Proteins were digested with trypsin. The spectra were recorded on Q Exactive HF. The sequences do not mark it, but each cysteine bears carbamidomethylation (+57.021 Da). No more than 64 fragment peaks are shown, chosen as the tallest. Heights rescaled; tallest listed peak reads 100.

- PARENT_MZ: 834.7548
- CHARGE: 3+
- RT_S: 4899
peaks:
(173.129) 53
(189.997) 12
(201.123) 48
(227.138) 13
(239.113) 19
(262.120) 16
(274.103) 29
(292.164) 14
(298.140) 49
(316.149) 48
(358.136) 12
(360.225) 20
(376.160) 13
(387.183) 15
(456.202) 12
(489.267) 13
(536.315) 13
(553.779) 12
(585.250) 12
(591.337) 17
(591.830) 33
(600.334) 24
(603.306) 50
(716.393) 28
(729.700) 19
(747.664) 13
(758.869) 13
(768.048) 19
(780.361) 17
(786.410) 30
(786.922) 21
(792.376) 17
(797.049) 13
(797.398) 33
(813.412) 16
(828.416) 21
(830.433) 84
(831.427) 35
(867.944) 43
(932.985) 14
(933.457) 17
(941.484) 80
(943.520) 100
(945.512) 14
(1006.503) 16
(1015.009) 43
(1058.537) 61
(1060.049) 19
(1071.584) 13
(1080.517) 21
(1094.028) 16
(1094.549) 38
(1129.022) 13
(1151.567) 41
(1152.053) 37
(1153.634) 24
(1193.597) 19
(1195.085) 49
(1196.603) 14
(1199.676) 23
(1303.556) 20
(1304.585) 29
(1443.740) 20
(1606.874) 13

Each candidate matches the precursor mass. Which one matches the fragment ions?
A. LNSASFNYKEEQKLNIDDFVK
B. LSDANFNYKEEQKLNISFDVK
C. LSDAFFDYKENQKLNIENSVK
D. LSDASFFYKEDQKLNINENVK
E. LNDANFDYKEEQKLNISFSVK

D; LSDASFFYKEDQKLNINENVK. Matched ions (b and y): 3 for A, 7 for B, 7 for C, 22 for D and 2 for E.

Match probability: 0.99
Marked peaks:
- a2, 173.13
- b2, 201.12
- internal SDA, 274.10
- internal YK, 292.16
- b3-H2O, 298.14
- b3, 316.15
- internal NEN, 358.14
- y3, 360.23
- b4, 387.18
- b5-H2O, 456.20
- y4, 489.27
- y9^2, 536.32
- y10-H2O^2, 591.34
- y10-NH3^2, 591.83
- y10^2, 600.33
- y5, 603.31
- y6, 716.39
- y18^3, 729.70
- y19^3, 768.05
- b13^2, 780.36
- y13^2, 786.41
- y7-NH3, 813.41
- b14-NH3^2, 828.42
- y7, 830.43
- y14^2, 867.94
- y15-NH3^2, 932.99
- y15^2, 941.48
- y8, 943.52
- y16-NH3^2, 1006.50
- y16^2, 1015.01
- y17^2, 1058.54
- b19^2, 1129.02
- y19^2, 1151.57
- y20^2, 1195.09
- y10, 1199.68
- y12, 1443.74